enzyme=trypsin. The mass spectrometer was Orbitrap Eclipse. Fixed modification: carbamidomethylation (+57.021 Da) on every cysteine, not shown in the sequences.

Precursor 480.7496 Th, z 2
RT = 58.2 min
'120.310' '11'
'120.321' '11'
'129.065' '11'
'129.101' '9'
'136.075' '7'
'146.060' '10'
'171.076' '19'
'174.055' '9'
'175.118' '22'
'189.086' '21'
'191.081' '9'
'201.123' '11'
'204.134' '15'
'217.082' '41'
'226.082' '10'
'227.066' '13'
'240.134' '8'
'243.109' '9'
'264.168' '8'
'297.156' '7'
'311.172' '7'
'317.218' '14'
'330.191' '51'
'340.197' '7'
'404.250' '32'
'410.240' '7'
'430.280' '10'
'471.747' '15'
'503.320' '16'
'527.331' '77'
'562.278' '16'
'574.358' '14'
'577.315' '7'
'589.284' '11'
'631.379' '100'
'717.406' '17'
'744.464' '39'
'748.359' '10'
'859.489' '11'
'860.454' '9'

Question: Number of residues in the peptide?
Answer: 8 residues in total.

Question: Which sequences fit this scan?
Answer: QDW(kyn)PAALR [very likely]

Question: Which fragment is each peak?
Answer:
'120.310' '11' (?)
'120.321' '11' (?)
'129.065' '11' (?)
'129.101' '9' (?)
'136.075' '7' (?)
'146.060' '10' (?)
'171.076' '19' (?)
'174.055' '9' (?)
'175.118' '22' (y1)
'189.086' '21' (?)
'191.081' '9' (?)
'201.123' '11' (?)
'204.134' '15' (?)
'217.082' '41' (?)
'226.082' '10' (b2-H2O)
'227.066' '13' (b2-NH3)
'240.134' '8' (int PAA)
'243.109' '9' (?)
'264.168' '8' (y5²⁺)
'297.156' '7' (?)
'311.172' '7' (?)
'317.218' '14' (?)
'330.191' '51' (?)
'340.197' '7' (?)
'404.250' '32' (?)
'410.240' '7' (?)
'430.280' '10' (y4)
'471.747' '15' (precursor-H2O²⁺)
'503.320' '16' (?)
'527.331' '77' (y5)
'562.278' '16' (?)
'574.358' '14' (?)
'577.315' '7' (?)
'589.284' '11' (?)
'631.379' '100' (?)
'717.406' '17' (y6)
'744.464' '39' (?)
'748.359' '10' (?)
'859.489' '11' (?)
'860.454' '9' (?)

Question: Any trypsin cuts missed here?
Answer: Zero missed sites.